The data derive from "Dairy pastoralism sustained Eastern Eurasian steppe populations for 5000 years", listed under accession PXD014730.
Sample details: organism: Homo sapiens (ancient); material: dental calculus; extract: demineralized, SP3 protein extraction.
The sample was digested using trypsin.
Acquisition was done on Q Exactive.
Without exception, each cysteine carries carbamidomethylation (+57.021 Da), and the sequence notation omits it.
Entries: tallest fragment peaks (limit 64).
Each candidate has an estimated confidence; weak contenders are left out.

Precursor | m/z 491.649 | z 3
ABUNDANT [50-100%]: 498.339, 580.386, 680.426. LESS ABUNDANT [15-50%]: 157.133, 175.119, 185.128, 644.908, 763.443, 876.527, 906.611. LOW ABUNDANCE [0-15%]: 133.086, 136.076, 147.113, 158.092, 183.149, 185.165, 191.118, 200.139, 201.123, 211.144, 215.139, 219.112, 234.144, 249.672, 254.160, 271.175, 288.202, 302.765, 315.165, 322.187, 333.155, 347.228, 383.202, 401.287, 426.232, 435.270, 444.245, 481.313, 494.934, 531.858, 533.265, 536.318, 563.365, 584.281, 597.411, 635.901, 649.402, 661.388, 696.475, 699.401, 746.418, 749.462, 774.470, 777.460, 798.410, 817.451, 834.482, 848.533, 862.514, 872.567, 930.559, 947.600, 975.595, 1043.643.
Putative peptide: no reliable match
Observed mass: 1471.925 Da